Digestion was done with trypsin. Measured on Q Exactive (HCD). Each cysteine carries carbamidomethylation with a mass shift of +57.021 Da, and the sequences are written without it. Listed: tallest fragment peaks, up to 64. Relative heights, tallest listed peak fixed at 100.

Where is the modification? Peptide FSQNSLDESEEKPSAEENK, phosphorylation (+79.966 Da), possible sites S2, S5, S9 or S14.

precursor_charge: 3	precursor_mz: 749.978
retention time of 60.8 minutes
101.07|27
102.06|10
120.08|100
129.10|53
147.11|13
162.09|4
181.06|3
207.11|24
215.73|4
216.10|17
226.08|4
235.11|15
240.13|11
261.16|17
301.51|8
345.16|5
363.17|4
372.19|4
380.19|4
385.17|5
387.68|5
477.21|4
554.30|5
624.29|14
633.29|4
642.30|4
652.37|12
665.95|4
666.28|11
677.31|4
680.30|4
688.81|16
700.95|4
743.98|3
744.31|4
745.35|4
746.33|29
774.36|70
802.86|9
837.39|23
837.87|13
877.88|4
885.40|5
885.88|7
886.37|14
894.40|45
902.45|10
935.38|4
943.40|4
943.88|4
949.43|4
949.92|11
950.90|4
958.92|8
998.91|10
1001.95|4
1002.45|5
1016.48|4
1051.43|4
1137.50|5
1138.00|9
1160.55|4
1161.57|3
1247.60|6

Ion(s) b2 at 235.11, y15²⁺ at 886.37 and y16²⁺ at 943.40: match for S5, no match for S2. Ion evidence (y11²⁺ at 624.29, y13²⁺ at 746.33 and y14²⁺ at 802.86) fits S5, not S9. The evidence from y11²⁺ at 624.29, y7 at 774.36 and y8 at 902.45 fits S5 and not S14. The modification is located at S5, i.e. FSQNS[Phospho]LDESEEKPSAEENK.

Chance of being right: 99%
What each peak is:
- 101.07: imm Q
- 102.06: imm E
- 120.08: imm F
- 129.10: y1-H2O
- 147.11: y1
- 207.11: a2
- 216.10: SQ internal
- 235.11: b2
- 261.16: y2
- 345.16: b3-H2O
- 363.17: b3
- 372.19: y3-H2O
- 385.17: PSAE internal
- 387.68: y7²⁺
- 477.21: b4
- 624.29: y11²⁺
- 677.31: y6
- 680.30: y12-NH3²⁺
- 688.81: y12²⁺
- 743.98: precursor-H2O³⁺
- 744.31: precursor-NH3³⁺
- 746.33: y13²⁺
- 774.36: y7
- 802.86: y14²⁺
- 837.39: y15-H3PO4²⁺
- 886.37: y15²⁺
- 894.40: y16-H3PO4²⁺
- 902.45: y8
- 943.40: y16²⁺
- 998.91: y17-NH3²⁺
- 1001.95: y18-H3PO4²⁺
- 1002.45: y18-H3PO4²⁺ iso1
- 1051.43: b18²⁺
- 1160.55: y10
- 1247.60: y11